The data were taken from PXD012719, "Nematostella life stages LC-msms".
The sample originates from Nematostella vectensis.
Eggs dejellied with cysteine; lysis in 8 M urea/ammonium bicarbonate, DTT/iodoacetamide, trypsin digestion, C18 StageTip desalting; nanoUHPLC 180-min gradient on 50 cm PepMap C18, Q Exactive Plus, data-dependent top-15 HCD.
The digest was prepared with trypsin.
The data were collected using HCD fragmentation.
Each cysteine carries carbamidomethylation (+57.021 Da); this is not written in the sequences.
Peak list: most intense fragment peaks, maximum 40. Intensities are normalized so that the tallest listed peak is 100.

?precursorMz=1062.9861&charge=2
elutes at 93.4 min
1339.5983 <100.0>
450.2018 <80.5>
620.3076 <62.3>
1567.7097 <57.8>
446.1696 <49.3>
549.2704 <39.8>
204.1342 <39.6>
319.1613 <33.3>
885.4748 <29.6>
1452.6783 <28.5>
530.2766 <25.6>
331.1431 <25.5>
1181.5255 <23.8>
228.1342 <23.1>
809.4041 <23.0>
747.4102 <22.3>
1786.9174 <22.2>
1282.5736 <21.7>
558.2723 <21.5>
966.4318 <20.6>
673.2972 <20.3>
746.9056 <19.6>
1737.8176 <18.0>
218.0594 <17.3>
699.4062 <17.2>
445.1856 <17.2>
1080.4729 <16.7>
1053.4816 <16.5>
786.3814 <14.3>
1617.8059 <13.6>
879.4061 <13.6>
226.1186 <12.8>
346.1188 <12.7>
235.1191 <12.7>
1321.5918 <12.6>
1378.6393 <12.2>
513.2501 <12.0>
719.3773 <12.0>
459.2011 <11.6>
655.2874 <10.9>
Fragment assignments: y2 = 204.1342, internal-CG = 218.0594, b3 = 228.1342, y3 = 319.1613, internal-AVC = 331.1431, b5 = 445.1856, internal-CGID = 446.1696, y4 = 450.2018, a6 = 530.2766, y5 = 549.2704, b6 = 558.2723, y6 = 620.3076, b7-H2O = 655.2874, b7 = 673.2972, y7 = 719.3773, b8 = 786.3814, y8 = 879.4061, y9 = 966.4318, y10 = 1080.4729, y11 = 1181.5255, y12 = 1282.5736, y13-H2O = 1321.5918, y13 = 1339.5983, y14 = 1452.6783, y15 = 1567.7097, y17 = 1737.8176
Peptide call: GAVCGIDLGTTNSCVAVMDGK
Confidence: 0.99
Modifications: only the fixed ones | Mass error: -3.4 ppm | Intensity explained: 77% | Backbone bonds with an ion: 17 of 20 | Order not shown by the fragments: G1-V3, G20-K21